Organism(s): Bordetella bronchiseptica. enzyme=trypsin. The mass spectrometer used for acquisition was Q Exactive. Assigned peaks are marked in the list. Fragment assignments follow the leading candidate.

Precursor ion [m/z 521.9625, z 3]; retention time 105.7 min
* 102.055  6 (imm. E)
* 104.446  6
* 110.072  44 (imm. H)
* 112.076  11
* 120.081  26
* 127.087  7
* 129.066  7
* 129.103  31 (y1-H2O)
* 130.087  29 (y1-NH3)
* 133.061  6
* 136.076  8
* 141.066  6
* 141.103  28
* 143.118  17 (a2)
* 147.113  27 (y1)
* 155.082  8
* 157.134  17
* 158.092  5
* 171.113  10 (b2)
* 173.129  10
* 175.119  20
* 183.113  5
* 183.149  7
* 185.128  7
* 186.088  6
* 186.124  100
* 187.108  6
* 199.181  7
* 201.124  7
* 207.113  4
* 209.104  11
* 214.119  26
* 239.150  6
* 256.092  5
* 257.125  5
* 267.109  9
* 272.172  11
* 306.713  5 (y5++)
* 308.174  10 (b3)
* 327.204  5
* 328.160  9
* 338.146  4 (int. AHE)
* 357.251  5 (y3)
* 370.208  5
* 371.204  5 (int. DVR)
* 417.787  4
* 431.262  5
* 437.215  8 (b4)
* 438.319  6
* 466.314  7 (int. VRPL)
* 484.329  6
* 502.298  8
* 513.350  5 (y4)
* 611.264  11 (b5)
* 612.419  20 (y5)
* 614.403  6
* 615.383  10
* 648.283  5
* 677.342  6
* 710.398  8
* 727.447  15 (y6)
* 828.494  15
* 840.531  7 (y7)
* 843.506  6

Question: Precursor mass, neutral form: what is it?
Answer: The value is 1562.866 Da, the product of (m/z − 1.00728) and 3.

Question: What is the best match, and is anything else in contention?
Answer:
1. VAHEC(+71.04)ILDVRPLK - fairly high

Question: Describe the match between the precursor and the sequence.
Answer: theoretical_mz=521.9607; error=+3.4 ppm.

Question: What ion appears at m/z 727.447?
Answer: m/z 727.447 represents y6, namely the last 6 residues (DVRPLK), charge 1+.

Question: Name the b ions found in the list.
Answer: b2, b3, b4 and b5.

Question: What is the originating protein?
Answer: Glycine dehydrogenase (decarboxylating) (gcvP, Q7WP29), residues 805 to 817.